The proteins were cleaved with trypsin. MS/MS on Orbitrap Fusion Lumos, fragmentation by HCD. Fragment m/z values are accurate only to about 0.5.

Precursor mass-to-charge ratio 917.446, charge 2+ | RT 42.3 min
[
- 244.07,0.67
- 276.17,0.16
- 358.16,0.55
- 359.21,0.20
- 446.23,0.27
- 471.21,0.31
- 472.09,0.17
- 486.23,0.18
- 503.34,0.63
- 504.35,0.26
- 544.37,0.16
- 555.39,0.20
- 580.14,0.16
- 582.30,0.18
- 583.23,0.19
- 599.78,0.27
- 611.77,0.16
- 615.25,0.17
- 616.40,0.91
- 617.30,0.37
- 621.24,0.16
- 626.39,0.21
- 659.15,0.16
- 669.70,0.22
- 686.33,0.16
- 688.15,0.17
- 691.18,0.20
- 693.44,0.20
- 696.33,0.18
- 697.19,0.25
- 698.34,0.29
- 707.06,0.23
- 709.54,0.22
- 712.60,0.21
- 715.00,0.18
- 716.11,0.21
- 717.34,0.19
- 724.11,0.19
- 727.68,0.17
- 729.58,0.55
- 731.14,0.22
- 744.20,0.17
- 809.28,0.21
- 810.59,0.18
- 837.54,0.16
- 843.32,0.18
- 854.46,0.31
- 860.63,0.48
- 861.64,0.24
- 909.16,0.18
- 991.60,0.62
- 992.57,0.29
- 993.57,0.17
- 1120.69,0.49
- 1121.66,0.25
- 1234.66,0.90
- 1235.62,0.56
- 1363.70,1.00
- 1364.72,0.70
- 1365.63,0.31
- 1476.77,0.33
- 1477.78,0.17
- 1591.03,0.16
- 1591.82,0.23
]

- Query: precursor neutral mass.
  It comes to 1832.877 Da, via (m/z − 1.00728) × 2.

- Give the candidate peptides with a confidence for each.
  DQNLENEMMILGGLTR, probability 0.99

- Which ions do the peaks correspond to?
  b2+ 244.07 | y2+ 276.17 | b3+ 358.16 | y4+ 446.23 | b4+ 471.21 | y5-NH3+ 486.23 | y5+ 503.34 | y5+ isotope 504.35 | b5-H2O+ 582.30 | b5-NH3+ 583.23 | y6+ 616.40 | y6+ isotope 617.30 | a6+ 686.33 | b6-H2O+ 696.33 | y7+ 729.58 | b7+ 843.32 | y8+ 860.63 | y8+ isotope 861.64 | y9+ 991.60 | y9+ isotope 992.57 | y10+ 1120.69 | y10+ isotope 1121.66 | y11+ 1234.66 | y11+ isotope 1235.62 | y12+ 1363.70 | y12+ isotope 1364.72 | y13+ 1476.77 | y13+ isotope 1477.78

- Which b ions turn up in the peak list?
  b2, b3, b4 and b7.

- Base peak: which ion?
  At m/z 1363.70: y12+, corresponding to the last 12 residues (ENEMMILGGLTR), charge 1+.

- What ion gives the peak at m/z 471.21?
  The signal at m/z 471.21 corresponds to b4+, namely the first 4 residues (DQNL), charge 1+.